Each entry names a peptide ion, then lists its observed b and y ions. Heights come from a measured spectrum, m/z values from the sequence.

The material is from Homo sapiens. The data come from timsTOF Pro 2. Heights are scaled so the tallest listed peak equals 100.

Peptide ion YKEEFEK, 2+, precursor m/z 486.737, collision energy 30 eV
276.155   60.6 (y2)
421.208   75.5 (b3)
423.224   61.3 (y3)
550.251   62.6 (b4)
552.266   43.2 (y4)
681.309   100.0 (y5)
697.319   56.2 (b5)
809.404   35.5 (y6)
826.362   25.8 (b6)

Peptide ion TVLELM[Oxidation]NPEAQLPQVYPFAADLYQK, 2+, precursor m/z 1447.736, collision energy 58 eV
443.250   22.2 (b4)
703.370   100.0 (b6)
914.465   66.7 (b8)
1052.541   58.0 (y9)
1539.784   33.3 (y13)

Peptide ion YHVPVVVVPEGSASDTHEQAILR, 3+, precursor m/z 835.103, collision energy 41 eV
288.203   32.0 (y2)
301.130   30.8 (b2)
400.198   57.7 (b3)
596.319   40.7 (b5)
600.383   29.2 (y5)
692.844   40.3 (y13²⁺)
695.388   24.5 (b6)
711.375   19.4 (b14²⁺)
729.425   18.2 (y6)
794.456   23.7 (b7)
805.892   37.9 (y15²⁺)
855.426   29.2 (y16²⁺)
866.484   26.5 (y7)
893.524   21.7 (b8)
904.961   50.2 (y17²⁺)
954.495   37.2 (y18²⁺)
967.532   19.4 (y8)
1004.029   35.6 (y19²⁺)
1016.492   3.6 (b19²⁺)
1052.555   100.0 (y20²⁺)
1082.559   10.7 (y9)
1102.089   33.2 (y21²⁺)
1240.628   26.9 (y11)
1384.682   7.5 (y13)
1513.724   18.2 (y14)
1610.777   19.8 (y15)

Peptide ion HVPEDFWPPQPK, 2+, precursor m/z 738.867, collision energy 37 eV
237.135   94.7 (b2)
469.277   80.0 (y4)
566.330   84.0 (y5)
911.405   58.6 (b7)
1240.600   100.0 (y10)

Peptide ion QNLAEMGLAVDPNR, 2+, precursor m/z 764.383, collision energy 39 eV
243.109   39.6 (b2)
289.162   33.6 (y2)
356.193   55.7 (b3)
386.215   76.4 (y3)
427.230   38.9 (b4)
501.242   90.4 (y4)
556.273   31.8 (b5)
600.310   68.9 (y5)
671.347   77.5 (y6)
687.313   30.7 (b6)
744.334   22.5 (b7)
784.431   47.9 (y7)
841.453   100.0 (y8)
857.419   15.4 (b8)
928.456   32.2 (b9)
972.493   71.1 (y9)
1027.524   13.9 (b10)
1101.536   90.7 (y10)
1172.573   37.5 (y11)
1285.657   16.4 (y12)